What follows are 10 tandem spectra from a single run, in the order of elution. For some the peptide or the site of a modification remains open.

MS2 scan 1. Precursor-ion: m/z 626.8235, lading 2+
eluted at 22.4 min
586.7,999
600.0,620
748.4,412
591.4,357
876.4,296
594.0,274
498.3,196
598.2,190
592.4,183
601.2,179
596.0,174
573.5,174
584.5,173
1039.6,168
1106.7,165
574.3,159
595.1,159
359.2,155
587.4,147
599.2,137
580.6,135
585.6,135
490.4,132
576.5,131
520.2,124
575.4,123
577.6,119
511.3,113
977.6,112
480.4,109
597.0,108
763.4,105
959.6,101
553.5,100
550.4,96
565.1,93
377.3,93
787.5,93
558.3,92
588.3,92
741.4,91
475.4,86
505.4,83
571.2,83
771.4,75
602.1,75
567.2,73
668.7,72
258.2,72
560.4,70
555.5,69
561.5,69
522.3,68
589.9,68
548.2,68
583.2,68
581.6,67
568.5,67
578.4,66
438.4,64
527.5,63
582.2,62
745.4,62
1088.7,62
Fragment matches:
258.2  y2-H2O
359.2  b3-H2O
377.3  b3
490.4  y4
505.4  b4
584.5  y9^2+
745.4  b6-H2O
748.4  y6
763.4  b6
876.4  y7
959.6  b8-H2O
977.6  b8
1039.6  y8
1088.7  b9-H2O
1106.7  b9
Leading candidate: [Formyl]-GKYKEETIEK (55%); alternatively GK[Formyl]YKEETIEK (30%)

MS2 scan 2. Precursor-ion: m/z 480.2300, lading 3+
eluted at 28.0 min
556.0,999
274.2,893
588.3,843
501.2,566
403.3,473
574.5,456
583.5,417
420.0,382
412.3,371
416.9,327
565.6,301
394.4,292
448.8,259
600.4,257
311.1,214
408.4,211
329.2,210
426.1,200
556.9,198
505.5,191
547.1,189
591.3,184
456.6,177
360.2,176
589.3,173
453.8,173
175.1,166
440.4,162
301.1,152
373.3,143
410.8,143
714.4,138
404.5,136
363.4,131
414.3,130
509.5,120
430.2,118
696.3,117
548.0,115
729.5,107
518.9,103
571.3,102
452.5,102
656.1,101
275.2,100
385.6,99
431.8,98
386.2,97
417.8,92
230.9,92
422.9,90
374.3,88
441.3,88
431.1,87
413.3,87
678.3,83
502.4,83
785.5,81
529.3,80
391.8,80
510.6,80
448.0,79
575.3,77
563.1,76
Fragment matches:
175.1  y1
274.2  y2
301.1  a2
311.1  b2-H2O
329.2  b2
363.4  y6^2+
391.8  y7^2+
403.3  y3
404.5  y3 13C
412.3  b3-H2O
413.3  b3-H2O 13C
416.9  y11^3+
426.1  b7^2+
430.2  b3
448.8  y8^2+
505.5  y9^2+
518.9  b9^2+
556.0  y10^2+
574.5  b10-H2O^2+
583.5  b10^2+
588.3  y5
589.3  y5 13C
714.4  b6
Leading candidate: [Formyl]-YHTINGHNAEVR (90%)
Error: -4.7 ppm
Intensity explained: 54%
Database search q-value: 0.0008

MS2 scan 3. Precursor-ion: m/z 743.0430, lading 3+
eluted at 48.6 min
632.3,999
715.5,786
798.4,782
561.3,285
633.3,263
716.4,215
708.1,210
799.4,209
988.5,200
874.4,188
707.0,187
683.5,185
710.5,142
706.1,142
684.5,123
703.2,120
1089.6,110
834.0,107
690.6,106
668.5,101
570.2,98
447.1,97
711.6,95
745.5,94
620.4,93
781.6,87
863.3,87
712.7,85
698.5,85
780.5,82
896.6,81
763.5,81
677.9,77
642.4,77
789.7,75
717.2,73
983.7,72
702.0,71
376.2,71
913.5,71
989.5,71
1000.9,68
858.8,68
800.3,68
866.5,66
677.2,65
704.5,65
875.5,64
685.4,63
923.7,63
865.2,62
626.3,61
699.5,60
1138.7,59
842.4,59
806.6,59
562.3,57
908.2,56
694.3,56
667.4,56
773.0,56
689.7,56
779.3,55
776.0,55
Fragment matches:
376.2  y3
447.1  y4
561.3  y5
562.3  y5 13C
570.2  b4 or b9^2+
620.4  b10^2+
632.3  y6
633.3  y6 13C
668.5  b11-H2O^2+
683.5  b5
715.5  y13^2+
745.5  y7
773.0  y14^2+
780.5  b6-H2O
798.4  b6 or b13^2+
834.0  b14^2+
874.4  y8
875.5  y8 13C
983.7  b17^2+
988.5  y9
989.5  y9 13C
1089.6  y10
1138.7  b9
Leading candidate: K[Formyl]KVWLDPNETNEIANANSR (30%); alternatively [Formyl]-KKVWLDPNETNEIANANSR (30%); alternatively KK[Formyl]VWLDPNETNEIANANSR (25%)
From protein: Large ribosomal subunit protein eL19 (Rpl19, P84099)
Position in protein: 20-38

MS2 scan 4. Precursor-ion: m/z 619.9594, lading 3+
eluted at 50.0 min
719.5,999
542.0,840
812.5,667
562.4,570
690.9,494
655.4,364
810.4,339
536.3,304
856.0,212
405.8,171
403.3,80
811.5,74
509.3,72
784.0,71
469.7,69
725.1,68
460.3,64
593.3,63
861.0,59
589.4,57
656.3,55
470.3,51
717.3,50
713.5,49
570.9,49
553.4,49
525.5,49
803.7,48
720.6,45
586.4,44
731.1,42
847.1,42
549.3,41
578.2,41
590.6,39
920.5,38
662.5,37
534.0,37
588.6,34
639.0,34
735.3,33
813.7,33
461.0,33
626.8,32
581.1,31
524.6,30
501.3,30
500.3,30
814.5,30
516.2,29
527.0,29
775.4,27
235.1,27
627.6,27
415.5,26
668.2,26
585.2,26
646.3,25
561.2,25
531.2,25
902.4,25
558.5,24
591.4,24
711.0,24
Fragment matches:
235.1  b2
405.8  y8^2+
509.3  y5
542.0  y15^3+
549.3  b5
562.4  y11^2+
655.4  y12^2+
690.9  y13^2+
713.5  y7
719.5  y14^2+
735.3  b6
810.4  y8
811.5  y8 13C
812.5  y15^2+
856.0  y16^2+
920.5  b8
Leading candidate: FSWGAE[Carbamidomethyl]GQKPGFGYGGR (75%)

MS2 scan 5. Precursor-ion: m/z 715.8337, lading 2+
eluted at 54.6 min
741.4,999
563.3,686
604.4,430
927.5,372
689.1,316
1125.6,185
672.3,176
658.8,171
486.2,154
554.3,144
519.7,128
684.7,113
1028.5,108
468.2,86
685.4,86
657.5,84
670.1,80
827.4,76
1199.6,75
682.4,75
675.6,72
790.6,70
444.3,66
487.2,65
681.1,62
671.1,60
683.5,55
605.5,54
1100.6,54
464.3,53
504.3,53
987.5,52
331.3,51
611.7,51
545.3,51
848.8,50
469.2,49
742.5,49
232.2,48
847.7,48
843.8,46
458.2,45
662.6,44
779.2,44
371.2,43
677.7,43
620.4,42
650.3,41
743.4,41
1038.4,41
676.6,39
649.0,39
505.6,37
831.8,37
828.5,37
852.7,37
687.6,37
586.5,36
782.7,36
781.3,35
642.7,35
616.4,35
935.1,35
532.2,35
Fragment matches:
232.2  y2
331.3  y3
371.2  y6^2+
444.3  y4
464.3  y7^2+
486.2  b4-H2O
504.3  b4
554.3  y9-H2O^2+
563.3  y9^2+
604.4  y5
605.5  y5 13C
672.3  b5-H2O
741.4  y6
742.5  y6 13C
827.4  b6
828.5  b6 13C
927.5  y7
987.5  b7
1028.5  y8
1100.6  b8
1125.6  y9
1199.6  b9
Leading candidate: [Formyl]-YNPTWHC[Carbamidomethyl]IVGR (90%)
Error: -2.3 ppm
Intensity explained: 60%
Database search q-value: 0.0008

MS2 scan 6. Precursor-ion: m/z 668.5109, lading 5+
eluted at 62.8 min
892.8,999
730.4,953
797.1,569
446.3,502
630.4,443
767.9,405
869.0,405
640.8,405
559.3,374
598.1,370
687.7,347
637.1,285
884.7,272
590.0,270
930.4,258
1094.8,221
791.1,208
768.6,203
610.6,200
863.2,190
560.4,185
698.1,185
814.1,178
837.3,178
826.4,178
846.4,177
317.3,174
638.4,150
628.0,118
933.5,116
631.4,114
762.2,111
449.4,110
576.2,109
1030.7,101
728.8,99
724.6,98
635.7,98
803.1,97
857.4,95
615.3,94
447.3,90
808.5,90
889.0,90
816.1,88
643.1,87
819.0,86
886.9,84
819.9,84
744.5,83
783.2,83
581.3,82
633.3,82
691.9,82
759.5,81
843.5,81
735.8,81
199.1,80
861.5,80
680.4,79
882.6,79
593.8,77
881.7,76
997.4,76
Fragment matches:
317.3  y3
446.3  y4
447.3  y4 13C
559.3  y5
560.4  y5 13C
630.4  y6
631.4  y6 13C
730.4  b6-NH3
759.5  y7
846.4  y8
933.5  y9
Leading candidate: [Carbamidomethyl]-AKVDEFPLC[Carbamidomethyl]GHMVSDEYEQLSSEALEAAR (15%); alternatively AKVDEFPLC[Carbamidomethyl]GHMVSDEYE[Carbamidomethyl]QLSSEALEAAR (5%); alternatively AKVDEFPLC[Carbamidomethyl]GHMVSD[Carbamidomethyl]EYEQLSSEALEAAR (5%)

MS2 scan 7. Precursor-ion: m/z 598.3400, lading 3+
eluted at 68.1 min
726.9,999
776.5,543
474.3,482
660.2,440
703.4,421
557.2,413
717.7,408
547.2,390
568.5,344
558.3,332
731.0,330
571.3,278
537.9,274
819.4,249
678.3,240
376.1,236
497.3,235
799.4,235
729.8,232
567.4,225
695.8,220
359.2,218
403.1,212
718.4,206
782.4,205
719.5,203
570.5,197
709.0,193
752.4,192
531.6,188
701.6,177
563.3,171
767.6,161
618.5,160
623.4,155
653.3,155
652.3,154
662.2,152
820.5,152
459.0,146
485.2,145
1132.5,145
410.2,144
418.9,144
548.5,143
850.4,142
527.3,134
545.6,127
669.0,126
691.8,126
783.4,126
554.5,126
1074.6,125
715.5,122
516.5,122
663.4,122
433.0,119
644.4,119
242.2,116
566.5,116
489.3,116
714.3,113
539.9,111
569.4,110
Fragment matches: none made
Leading candidate: unidentified

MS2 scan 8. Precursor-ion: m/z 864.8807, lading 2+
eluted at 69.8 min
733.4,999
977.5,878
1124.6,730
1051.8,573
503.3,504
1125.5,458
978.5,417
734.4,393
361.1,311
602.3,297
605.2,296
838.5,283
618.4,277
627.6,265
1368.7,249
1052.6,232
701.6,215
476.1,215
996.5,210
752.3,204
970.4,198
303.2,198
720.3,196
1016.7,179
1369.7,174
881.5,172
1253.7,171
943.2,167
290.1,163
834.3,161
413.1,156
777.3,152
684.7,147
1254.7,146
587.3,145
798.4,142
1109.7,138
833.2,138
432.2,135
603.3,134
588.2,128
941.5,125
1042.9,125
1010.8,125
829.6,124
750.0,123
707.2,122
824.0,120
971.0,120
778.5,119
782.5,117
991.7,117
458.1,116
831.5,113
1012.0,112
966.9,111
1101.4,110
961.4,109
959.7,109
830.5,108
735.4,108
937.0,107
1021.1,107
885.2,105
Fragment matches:
290.1  b2
303.2  y2
361.1  b3
432.2  y3
458.1  b4-H2O
476.1  b4
503.3  y4
587.3  b5-H2O
602.3  y5
603.3  y5 13C
605.2  b5
627.6  y10^2+
720.3  y12^2+
733.4  y6
734.4  y6 13C
752.3  b6
881.5  b7
977.5  y8
978.5  y8 13C
996.5  b8
1124.6  y9
1125.5  y9 13C
1253.7  y10
1254.7  y10 13C
1368.7  y11
1369.7  y11 13C
Leading candidate: [Formyl]-FNADEFEDMVAEKR (80%)

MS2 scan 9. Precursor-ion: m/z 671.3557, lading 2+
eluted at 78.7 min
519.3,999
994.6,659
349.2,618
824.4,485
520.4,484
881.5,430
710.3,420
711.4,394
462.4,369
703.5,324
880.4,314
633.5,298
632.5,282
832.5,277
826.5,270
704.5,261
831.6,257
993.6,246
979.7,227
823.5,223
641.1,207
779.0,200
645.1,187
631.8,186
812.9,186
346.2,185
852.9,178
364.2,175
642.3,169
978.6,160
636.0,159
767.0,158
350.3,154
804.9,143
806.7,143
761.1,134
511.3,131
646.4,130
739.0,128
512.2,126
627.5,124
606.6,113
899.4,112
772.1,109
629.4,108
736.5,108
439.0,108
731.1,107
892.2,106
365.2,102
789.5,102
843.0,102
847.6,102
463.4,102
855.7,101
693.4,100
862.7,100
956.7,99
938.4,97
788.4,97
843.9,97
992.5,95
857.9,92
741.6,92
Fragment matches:
346.2  b3-H2O
349.2  y3
350.3  y3 13C
364.2  b3
462.4  y4
463.4  y4 13C
511.3  b4
519.3  y5
632.5  y6
693.4  b6-NH3
703.5  y7
710.3  b6
823.5  b7
831.6  y8
880.4  b8
978.6  y9
993.6  b9
Leading candidate: [Formyl]-TSFFQALGITTK (75%); alternatively T[Formyl]SFFQALGITTK (5%); alternatively TS[Formyl]FFQALGITTK (5%)

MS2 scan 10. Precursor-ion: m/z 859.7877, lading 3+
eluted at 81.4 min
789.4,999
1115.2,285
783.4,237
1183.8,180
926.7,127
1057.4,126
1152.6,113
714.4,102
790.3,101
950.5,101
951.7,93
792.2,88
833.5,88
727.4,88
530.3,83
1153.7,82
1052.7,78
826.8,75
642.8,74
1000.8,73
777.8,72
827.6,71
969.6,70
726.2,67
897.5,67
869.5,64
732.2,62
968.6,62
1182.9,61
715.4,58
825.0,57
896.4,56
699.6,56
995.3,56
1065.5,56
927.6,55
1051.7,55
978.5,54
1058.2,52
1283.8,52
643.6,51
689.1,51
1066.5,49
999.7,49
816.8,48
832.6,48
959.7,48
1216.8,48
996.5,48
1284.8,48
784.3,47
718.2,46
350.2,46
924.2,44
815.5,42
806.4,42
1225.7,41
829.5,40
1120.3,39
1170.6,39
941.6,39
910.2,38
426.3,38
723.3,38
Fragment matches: none made
Leading candidate: no confident match

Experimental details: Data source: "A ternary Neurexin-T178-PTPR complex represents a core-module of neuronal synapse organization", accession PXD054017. The study's record names Mus musculus and Rattus norvegicus. Experimental condition: material: brain membrane fraction; treatment: affinity purification with anti-GBRG2; method: Orbitrap Elite, CID top10. The enzyme used for digestion was trypsin. Fragmentation type: CID. Fragment m/z values are accurate only to about 0.5.